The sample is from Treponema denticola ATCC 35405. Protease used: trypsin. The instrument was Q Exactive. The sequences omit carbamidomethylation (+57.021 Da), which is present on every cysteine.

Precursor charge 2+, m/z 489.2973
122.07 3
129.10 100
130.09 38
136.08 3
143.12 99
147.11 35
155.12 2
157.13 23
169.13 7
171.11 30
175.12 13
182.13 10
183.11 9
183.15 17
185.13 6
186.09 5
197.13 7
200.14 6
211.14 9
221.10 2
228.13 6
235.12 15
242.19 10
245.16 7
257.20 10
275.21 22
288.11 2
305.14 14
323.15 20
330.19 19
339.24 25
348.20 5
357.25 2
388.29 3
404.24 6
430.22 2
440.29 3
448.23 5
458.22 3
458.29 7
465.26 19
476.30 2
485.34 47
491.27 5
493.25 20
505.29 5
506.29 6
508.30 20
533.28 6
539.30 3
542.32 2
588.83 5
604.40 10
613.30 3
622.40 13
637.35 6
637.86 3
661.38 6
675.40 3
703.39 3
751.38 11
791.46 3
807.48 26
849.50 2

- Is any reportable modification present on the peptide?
  The answer is no.

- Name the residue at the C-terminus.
  K, that is, lysine.

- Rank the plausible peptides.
  GLGQHPLKK, 99%

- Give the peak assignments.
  {"y1": 147.11, "y2": 275.21, "y3": 388.29, "y4": 485.34, "y5": 622.40, "y7": 807.48, "y7^2+": 404.24, "b2": 171.11, "b3": 228.13, "b5": 493.25, "b7": 703.39, "y1-H2O": 129.10, "y1-NH3": 130.09, "y2-H2O": 257.20, "a2": 143.12, "a3": 200.14, "a5": 465.26, "a7": 675.40, "PL-CO internal": 183.15, "GQ internal": 186.09, "PL internal": 211.14, "HP internal": 235.12, "LK internal": 242.19, "GQH internal": 323.15, "PLK internal": 339.24, "HPL internal": 348.20, "HPLK internal": 476.30}

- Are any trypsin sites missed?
  1, C-terminal to K8.

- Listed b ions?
  b2, b3, b5 and b7.